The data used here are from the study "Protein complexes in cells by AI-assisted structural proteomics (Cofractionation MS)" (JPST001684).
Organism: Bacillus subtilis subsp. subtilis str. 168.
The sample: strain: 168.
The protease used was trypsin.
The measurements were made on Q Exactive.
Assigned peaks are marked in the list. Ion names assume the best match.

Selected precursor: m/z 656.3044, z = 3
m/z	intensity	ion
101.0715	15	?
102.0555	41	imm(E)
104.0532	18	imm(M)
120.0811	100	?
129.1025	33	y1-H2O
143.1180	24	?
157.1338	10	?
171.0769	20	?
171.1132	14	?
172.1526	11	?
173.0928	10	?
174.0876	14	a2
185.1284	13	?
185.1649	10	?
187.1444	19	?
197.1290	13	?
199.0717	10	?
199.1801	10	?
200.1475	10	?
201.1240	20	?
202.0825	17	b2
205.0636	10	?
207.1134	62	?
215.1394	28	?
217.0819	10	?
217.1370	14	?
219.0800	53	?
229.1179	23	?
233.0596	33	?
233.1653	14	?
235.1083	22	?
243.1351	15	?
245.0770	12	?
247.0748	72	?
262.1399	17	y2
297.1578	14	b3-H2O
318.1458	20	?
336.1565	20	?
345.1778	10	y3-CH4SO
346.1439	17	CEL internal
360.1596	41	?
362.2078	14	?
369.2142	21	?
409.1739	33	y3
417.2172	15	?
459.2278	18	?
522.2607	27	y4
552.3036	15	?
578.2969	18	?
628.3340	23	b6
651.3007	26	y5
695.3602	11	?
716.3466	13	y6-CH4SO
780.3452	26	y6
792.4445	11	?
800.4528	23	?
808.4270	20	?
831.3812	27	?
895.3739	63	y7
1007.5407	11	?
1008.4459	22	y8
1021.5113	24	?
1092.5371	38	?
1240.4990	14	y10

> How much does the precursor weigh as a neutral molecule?
1965.891 Da, the result of (m/z minus 1.00728) times 3.

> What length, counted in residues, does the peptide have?
Peptide length = 17 residues.

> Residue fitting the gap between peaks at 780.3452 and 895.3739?
The observed gap, 115.0287, agrees with the residue mass of aspartate (D), 115.0269.

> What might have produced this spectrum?
NSLIEAVCELDEELM(ox)DK
P(correct): 0.99

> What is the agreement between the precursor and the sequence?
The expected m/z is 656.3043, making the error +0.1 ppm.

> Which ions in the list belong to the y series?
y2, y3, y4, y5, y6, y7, y8 and y10.